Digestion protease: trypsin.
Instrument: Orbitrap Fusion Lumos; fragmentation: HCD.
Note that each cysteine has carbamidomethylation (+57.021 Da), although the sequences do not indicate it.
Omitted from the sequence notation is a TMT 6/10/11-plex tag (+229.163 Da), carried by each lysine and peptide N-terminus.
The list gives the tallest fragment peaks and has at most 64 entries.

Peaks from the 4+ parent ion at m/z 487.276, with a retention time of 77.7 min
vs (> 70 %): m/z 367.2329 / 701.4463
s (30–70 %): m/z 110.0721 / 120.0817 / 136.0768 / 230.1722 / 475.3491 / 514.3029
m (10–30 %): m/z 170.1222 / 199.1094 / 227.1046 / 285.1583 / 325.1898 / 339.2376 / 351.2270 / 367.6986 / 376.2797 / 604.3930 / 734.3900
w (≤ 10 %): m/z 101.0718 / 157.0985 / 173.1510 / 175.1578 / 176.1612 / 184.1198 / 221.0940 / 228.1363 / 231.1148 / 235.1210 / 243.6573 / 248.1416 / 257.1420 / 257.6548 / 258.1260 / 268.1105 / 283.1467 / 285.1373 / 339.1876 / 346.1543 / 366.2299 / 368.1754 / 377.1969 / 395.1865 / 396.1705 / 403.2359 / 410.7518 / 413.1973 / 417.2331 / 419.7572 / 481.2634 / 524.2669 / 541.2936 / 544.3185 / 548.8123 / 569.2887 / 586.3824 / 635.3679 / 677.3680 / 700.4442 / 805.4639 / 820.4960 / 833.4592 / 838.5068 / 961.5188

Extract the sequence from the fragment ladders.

The precursor is at m/z 487.276, its charge is 4+, and its neutral mass is 1945.075 Da.

y series, read from the C-terminus, beginning at water plus a proton (19.018):
y1 376.2797: +357.2619 = K(+229.16)
y2 475.3491: +99.0694 = V
y3 604.3930: +129.0439 = E
y4 701.4463: +97.0533 = P
y5 838.5068: +137.0605 = H
Gap from the last y ion to MH+: 1107.58 = an unassigned stretch

Start at 1.007 (a proton) and follow the b series from the N-terminus:
b1 367.2329: +366.2256 = H with the terminal +229.16
b2 514.3029: +147.0700 = F
b3 677.3680: +163.0651 = Y
b4 734.3900: +57.0220 = G
b5 833.4592: +99.0692 = V
b6 961.5188: +128.0596 = Q

b 961.5188 plus y 838.5068 differs from the neutral mass plus two protons by 147.06 = F

HFYGVQFHPEVK, calculated mass 1945.062 Da, is the peptide that was matched.

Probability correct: 99%
Peak assignments: 101.07 [immonium Q] | 110.07 [immonium H] | 120.08 [immonium F] | 136.08 [immonium Y] | 157.10 [int GV] | 184.12 [b1^2] | 199.11 [int PE-28] | 221.09 [int YG] | 227.10 [int PE] | 228.14 [int VQ] | 230.17 [intact tag] | 235.12 [int HP] | 257.14 [int FH-28] | 257.65 [b2^2] | 285.14 [int FH] | 285.16 [int GVQ] | 339.19 [b3^2] | 339.24 [a1] | 351.23 [y4^2] | 367.23 [b1] | 367.70 [b4^2] | 376.28 [y1] | 410.75 [y5-18^2] | 413.20 [int QFH] | 417.23 [b5^2] | 419.76 [y5^2] | 475.35 [y2] | 481.26 [b6^2] | 514.30 [b2] | 548.81 [y7-17^2] | 586.38 [y3-18] | 604.39 [y3] | 635.37 [y9^2] | 677.37 [b3] | 701.45 [y4] | 734.39 [b4] | 805.46 [a5] | 820.50 [y5-18] | 833.46 [b5] | 838.51 [y5] | 961.52 [b6]